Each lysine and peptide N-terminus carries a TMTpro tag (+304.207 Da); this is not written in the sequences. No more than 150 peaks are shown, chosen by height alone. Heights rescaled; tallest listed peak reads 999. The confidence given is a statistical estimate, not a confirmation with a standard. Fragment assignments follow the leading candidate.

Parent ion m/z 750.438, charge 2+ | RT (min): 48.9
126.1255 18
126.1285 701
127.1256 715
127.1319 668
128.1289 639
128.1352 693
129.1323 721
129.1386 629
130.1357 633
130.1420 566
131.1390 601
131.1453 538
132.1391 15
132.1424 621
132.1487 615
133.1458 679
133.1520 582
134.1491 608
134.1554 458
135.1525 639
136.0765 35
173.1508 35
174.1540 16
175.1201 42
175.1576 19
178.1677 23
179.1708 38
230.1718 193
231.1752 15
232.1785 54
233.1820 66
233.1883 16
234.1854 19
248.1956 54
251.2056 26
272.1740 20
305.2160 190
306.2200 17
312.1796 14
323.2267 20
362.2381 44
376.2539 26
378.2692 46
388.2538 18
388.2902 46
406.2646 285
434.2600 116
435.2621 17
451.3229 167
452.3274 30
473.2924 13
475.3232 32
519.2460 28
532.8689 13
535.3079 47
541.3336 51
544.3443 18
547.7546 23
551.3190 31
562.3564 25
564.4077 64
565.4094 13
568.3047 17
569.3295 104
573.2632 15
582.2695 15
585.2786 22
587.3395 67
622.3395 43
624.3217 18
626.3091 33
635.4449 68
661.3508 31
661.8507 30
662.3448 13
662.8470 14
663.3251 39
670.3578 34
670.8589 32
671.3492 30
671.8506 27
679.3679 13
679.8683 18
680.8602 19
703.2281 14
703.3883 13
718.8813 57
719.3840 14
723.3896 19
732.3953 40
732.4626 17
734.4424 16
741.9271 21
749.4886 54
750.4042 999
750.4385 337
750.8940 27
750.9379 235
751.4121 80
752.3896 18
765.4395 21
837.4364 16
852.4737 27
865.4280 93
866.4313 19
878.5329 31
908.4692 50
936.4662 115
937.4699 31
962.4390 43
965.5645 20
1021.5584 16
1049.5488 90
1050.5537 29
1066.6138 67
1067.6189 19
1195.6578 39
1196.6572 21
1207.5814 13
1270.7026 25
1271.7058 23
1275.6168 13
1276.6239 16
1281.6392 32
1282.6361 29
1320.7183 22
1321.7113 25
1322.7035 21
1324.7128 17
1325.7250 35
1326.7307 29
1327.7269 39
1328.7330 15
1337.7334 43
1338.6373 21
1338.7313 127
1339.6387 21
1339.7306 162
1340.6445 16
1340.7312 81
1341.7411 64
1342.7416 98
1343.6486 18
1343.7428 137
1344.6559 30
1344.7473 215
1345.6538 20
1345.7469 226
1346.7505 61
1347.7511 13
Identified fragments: 451.3229 y(1), 564.4077 y(2), 635.4449 y(3), 878.5329 y(5), 965.5645 y(6), 1066.6138 y(7), 434.2600 b(1), 535.3079 b(2), 622.3395 b(3), 865.4280 b(5), 936.4662 b(6), 1049.5488 b(7), 732.4626 y(4)-NH3, 406.2646 a(1), 837.4364 a(5), 908.4692 a(6), 1021.5584 a(7), 741.9271 parent-NH3^2, 750.4385 parent^2, 305.2160 whole tag, 126.1255 tag reporter, 126.1285 tag reporter, 127.1256 tag reporter, 127.1319 tag reporter, 128.1289 tag reporter, 128.1352 tag reporter, 129.1323 tag reporter, 129.1386 tag reporter, 130.1357 tag reporter, 130.1420 tag reporter, 131.1390 tag reporter, 131.1453 tag reporter, 132.1391 tag reporter, 132.1424 tag reporter, 132.1487 tag reporter, 133.1458 tag reporter, 133.1520 tag reporter, 134.1491 tag reporter, 134.1554 tag reporter, 135.1525 tag reporter, 306.2200 whole tag 13C, 435.2621 b(1) 13C, 452.3274 y(1) 13C, 565.4094 y(2) 13C, 750.9379 parent^2 13C, 866.4313 b(5) 13C, 937.4699 b(6) 13C, 1050.5537 b(7) 13C, 1067.6189 y(7) 13C
Best hit: ETSENALK
Probability correct: 99%
Other candidates: n/a
Modified residues: only the fixed ones
Elemental formula: C52[13C]14H112N12[15N]4O22
Theoretical neutral mass: 1498.8488 Da
Matched intensity: 73%
Bond coverage: 6 of 7
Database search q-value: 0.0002
Species: Mus musculus
Measured neutral mass: 1498.861 Da
Stretches of unproven order: E4-N5

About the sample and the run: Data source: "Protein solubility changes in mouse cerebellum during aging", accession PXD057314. Species: Mus musculus. Experimental condition: run type: fraction series; material: cerebellum; fraction: 54. The enzyme used for digestion was trypsin. Instrument: Orbitrap Exploris 480; fragmentation: HCD.